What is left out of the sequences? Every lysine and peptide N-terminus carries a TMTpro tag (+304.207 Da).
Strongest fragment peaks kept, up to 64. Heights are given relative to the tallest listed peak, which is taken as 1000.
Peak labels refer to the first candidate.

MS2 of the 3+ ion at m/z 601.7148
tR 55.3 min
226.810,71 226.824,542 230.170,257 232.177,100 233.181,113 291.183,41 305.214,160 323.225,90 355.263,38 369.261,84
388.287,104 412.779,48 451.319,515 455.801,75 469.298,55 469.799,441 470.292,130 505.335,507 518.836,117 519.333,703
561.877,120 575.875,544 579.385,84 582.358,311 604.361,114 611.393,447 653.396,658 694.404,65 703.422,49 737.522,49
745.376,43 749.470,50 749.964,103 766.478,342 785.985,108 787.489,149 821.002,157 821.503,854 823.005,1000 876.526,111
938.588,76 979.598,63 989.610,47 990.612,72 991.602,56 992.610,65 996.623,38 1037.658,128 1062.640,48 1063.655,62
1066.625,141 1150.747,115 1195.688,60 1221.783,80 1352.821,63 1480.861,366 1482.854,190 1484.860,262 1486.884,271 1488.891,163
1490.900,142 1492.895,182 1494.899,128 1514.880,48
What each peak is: y1 at 451.319, y2 at 582.358, y3 at 653.396, y4 at 766.478, y6 at 979.598, y7 at 1066.625, b1 at 737.522, b1(2+) at 369.261, b2(2+) at 412.779, b3 at 938.588, b3(2+) at 469.799, b4 at 1037.658, b4(2+) at 519.333, b5 at 1150.747, b5(2+) at 575.875, b6 at 1221.783, b6(2+) at 611.393, b7 at 1352.821, tag ion at 305.214
Shortlist: {"KSNVIAMK": "confident"}
Modified residues: only the fixed ones
Calculated monoisotopic mass: 1802.1270 Da
Mass error: -2.4 ppm
Bond coverage: 7 of 7
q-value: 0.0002
Protein: Methyl accepting chemotaxis protein (tsr, Q6MMZ7)
Species: Bdellovibrio bacteriovorus
Residues the ladder does not order: none

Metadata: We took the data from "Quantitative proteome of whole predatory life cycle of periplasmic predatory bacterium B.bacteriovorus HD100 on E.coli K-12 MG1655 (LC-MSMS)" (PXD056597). Sampled organism(s): Bdellovibrio bacteriovorus HD100. Sample details: strain: HD100 and K-12 MG1655; material: cell pellet; genotype: wild type; medium: Ca/HEPES buffer. Digestion: trypsin. The instrument used was Orbitrap Fusion Lumos.